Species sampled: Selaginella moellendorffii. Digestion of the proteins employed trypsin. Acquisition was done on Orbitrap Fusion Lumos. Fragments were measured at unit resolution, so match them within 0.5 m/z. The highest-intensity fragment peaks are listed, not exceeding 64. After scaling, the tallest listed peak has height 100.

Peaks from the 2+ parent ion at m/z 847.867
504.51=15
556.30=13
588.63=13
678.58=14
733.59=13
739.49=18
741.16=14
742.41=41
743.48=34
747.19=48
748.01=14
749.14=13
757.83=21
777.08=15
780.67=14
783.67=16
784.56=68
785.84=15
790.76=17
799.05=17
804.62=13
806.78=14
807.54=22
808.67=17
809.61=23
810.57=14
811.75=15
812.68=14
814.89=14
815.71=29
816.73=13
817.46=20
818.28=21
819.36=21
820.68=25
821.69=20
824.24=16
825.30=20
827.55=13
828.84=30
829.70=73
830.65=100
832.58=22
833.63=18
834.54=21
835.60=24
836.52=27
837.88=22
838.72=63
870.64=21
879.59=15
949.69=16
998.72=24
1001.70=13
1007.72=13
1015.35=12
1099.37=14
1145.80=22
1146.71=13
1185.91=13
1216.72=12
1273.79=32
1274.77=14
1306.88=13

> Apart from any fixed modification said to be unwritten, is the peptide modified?
Yes, report oxidation on M13.

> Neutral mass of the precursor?
Mass (neutral) 1693.719 Da, computed as (m/z − 1.00728) × 2.

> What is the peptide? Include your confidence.
1. NSGYGAFQQGEFM[Oxidation]SR, probability 99%

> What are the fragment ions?
y4 = 556.30, y6 = 742.41, b8-H2O = 807.54, prec-H2O^2+ = 838.72, y7 = 870.64, y8 = 998.72, y9 = 1145.80, y9 isotope = 1146.71, y10 = 1216.72, y11 = 1273.79, y11 isotope = 1274.77

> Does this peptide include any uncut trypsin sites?
It has none.

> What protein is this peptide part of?
FG-GAP repeat-containing protein (SELMODRAFT_115119, D8SEK9), residues 483 to 497 (shared; other genes: 1).

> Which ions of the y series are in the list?
y4, y6, y7, y8, y9, y10 and y11.